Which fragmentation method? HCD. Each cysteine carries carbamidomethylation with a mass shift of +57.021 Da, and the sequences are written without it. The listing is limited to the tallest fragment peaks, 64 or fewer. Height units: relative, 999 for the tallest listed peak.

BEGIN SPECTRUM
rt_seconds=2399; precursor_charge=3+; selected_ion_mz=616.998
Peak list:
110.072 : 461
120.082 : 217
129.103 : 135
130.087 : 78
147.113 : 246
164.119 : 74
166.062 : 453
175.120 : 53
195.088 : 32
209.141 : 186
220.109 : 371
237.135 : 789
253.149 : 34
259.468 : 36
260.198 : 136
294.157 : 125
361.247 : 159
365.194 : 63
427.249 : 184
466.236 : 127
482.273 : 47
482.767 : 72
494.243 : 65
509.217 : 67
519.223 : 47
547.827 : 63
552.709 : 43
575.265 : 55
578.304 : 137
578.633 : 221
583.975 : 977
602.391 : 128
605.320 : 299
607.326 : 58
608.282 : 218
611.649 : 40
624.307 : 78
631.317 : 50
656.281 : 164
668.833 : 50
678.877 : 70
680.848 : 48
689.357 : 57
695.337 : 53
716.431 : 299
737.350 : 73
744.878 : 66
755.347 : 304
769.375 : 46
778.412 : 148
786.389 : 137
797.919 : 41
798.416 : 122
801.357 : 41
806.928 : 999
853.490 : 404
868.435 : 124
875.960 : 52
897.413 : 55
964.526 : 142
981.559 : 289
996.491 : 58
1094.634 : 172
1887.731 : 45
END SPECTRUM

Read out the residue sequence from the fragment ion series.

The precursor m/z of 616.998 at charge 3+ translates to a neutral mass of 1847.972 Da.

From the C-terminus, the y series, with water plus one proton (19.018) as its origin:
y1 147.113: +128.095 = K
y2 260.198: +113.085 = L/I
y3 361.247: +101.049 = T
y5 602.391: +241.144 = a gap, perhaps L/I + Q
y6 716.431: +114.040 = N
y7 853.490: +137.059 = H
y8 981.559: +128.069 = Q
y9 1094.634: +113.075 = L/I
Delta mass, final y ion to intact peptide (MH+): 754.35 = an open gap

Here is the b series, read from the N-terminus and starting from a proton (1.007):
b2 237.135: +236.128 = a gap, perhaps H + V
b3 294.157: +57.022 = G
b4 365.194: +71.037 = A
b5 494.243: +129.049 = E
b6 608.282: +114.039 = N
b7 755.347: +147.065 = F
b8 868.435: +113.088 = L/I
b9 996.491: +128.056 = Q

From these steps alone: <236.128>GAENFLQHN<241.144>TLK. Mass does not tell L from I, so L stands for either.

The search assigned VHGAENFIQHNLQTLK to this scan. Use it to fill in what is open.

Gap 236.128 -> VH (236.127)
Gap 241.144 -> LQ (241.143)
Total: 1847.964 Da calculated, 1847.972 Da from the precursor.

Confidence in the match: 99%
Peak annotations: 110.072 = Imm-H; 120.082 = Imm-F; 129.103 = y1-H2O; 130.087 = y1-NH3; 147.113 = y1; 195.088 = int. HG; 209.141 = a2; 237.135 = b2; 260.198 = y2; 294.157 = b3; 361.247 = y3; 365.194 = b4; 427.249 = y7(2+); 482.273 = y8-H2O(2+); 482.767 = y8-NH3(2+); 494.243 = b5; 547.827 = y9(2+); 583.975 = y15(3+); 602.391 = y5; 608.282 = b6; 624.307 = b11(2+); 680.848 = b12(2+); 716.431 = y6; 737.350 = b7-H2O; 744.878 = b13(2+); 755.347 = b7; 778.412 = y13(2+); 786.389 = b14-H2O(2+); 797.919 = y14-H2O(2+); 798.416 = y14-NH3(2+); 806.928 = y14(2+); 853.490 = y7; 868.435 = b8; 964.526 = y8-NH3; 981.559 = y8; 996.491 = b9; 1094.634 = y9